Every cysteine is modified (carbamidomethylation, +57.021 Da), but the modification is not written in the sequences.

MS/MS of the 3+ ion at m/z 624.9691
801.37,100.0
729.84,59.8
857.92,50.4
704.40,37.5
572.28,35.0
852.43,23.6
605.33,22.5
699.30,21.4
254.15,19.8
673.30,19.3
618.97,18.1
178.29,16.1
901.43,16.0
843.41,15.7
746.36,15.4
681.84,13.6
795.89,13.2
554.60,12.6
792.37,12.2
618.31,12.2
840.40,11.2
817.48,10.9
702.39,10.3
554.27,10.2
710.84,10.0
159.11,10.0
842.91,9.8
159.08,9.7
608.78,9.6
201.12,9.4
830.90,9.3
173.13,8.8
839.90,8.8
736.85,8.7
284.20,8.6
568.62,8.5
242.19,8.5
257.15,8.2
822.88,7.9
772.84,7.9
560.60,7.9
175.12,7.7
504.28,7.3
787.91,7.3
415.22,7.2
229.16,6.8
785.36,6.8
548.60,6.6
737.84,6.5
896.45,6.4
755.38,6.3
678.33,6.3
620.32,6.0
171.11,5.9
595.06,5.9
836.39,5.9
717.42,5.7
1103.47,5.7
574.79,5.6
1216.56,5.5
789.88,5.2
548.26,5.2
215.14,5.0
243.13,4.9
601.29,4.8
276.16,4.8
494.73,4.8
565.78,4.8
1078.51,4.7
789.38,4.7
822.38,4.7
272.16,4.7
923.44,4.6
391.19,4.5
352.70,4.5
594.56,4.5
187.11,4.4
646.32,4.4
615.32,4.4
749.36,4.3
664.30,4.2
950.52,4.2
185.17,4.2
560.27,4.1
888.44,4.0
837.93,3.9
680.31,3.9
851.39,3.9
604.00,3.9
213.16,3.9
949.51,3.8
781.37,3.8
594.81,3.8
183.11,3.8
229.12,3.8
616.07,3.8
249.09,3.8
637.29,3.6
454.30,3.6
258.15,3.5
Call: ASIE[+14.0157]IEIDHDVMTEEK
Confidence in the match: fairly high, 90%
Chemical formula: C79H129N19O31S; Monoisotopic mass: 1871.8823 Da; Error: +1.7 ppm; Backbone bonds with an ion: 11 of 15; Residues whose order the peaks leave open: D10-V11, M12-E14, E15-K16
What each peak is:
* 801.37 = y13²⁺
* 729.84 = y12²⁺
* 857.92 = y14²⁺
* 572.28 = y14³⁺
* 254.15 = b3-H2O
* 673.30 = y11²⁺
* 618.97 = prec-H2O³⁺
* 901.43 = y15²⁺
* 792.37 = y13-H2O²⁺
* 159.08 = b2
* 608.78 = y10²⁺
* 415.22 = b4
* 1103.47 = y9
* 1216.56 = y10
* 601.29 = y15³⁺
* 276.16 = y2
* 494.73 = y8²⁺
* 272.16 = b3
* 664.30 = y11-H2O²⁺
* 560.27 = b10-H2O²⁺
* 851.39 = y7
* 637.29 = y5
* 258.15 = y2-H2O

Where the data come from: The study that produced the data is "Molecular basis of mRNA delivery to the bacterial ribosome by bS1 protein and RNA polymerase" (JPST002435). The biological source of the sample is Escherichia coli. Sample conditions: fraction: peptide SEC fraction 9. Protease used: trypsin. For these measurements the instrument was Orbitrap Fusion Lumos and fragmentation was done by HCD.